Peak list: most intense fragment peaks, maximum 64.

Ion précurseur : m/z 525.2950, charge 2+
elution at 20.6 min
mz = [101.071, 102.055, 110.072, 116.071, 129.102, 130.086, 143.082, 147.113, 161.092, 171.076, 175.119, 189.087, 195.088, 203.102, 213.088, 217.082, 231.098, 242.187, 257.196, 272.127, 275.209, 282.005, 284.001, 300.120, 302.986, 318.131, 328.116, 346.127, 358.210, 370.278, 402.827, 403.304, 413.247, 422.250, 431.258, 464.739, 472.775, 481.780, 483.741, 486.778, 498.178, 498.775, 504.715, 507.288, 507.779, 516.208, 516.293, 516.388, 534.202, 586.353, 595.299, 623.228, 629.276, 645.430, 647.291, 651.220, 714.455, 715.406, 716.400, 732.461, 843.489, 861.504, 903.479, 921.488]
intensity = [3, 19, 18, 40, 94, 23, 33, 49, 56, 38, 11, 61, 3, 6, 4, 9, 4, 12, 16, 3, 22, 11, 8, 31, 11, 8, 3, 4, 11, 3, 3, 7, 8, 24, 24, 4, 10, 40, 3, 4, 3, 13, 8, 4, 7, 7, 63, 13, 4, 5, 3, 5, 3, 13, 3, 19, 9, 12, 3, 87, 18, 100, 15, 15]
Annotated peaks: 147.11 (y1); 275.21 (y2); 403.30 (y3); 516.39 (y4); 645.43 (y5); 732.46 (y6); 861.50 (y7); 431.26 (y7++); 481.78 (y8++); 189.09 (b2); 318.13 (b3); 534.20 (b5); 647.29 (b6); 903.48 (b8); 129.10 (y1-H2O); 130.09 (y1-NH3); 257.20 (y2-H2O); 714.46 (y6-H2O); 843.49 (y7-H2O); 422.25 (y7-H2O++); 472.78 (y8-H2O++); 171.08 (b2-H2O); 300.12 (b3-H2O); 629.28 (b6-H2O); 161.09 (a2); 516.29 (precursor-H2O++); 203.10 (int. TE-CO); 213.09 (int. TE-H2O); 217.08 (int. ES); 231.10 (int. TE); 242.19 (int. LK); 328.12 (int. ESE-H2O); 346.13 (int. ESE); 102.06 (Imm-E)
Match: STESELKKK
Estimated probability: 99%
Could also be: none close
Modified residues: none; Elemental formula: C44H80N12O17; Monoisotopic mass: 1048.5764 Da; Error: -0.9 ppm; Cleavages seen: 8 of 8; Protein's organism: Homo sapiens; Neutral mass: 1048.575 Da

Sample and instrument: The sample was taken from Homo sapiens. Experimental condition: strain: HCC1143; material: cells; extract: HLA class I bound peptides (immunoprecipitation); method: Q Exactive. Fragmented using HCD.